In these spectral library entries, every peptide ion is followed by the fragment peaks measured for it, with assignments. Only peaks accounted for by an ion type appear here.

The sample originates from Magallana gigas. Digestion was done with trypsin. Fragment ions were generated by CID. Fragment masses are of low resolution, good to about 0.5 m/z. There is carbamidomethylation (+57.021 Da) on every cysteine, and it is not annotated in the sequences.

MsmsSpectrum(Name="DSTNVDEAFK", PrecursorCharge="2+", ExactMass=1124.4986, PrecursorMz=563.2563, x=[494.3,517.2,553.9,609.3,708.3,822.4,923.4,979.3], height=[0.04,0.07,1.00,0.19,0.09,0.09,0.05,0.04], label=["y4","b5","precursor-H2O++","y5","y6","y7","y8","b9"])
Confidence: 99%

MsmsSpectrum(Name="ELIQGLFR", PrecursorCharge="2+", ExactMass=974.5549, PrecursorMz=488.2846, x=[175.1,322.3,338.3,367.3,435.4,466.2,479.4,492.3,523.3,620.4,636.4,733.5,783.5], height=[0.20,0.87,0.34,0.33,0.12,0.41,1.00,0.21,0.32,0.86,0.63,0.30,0.11], label=["y1","y2","b3-H2O","y6++","y3","b4-H2O","precursor-H2O++","y4","b5-H2O","y5","b6-H2O","y6","b7-H2O"])
Confidence: 99%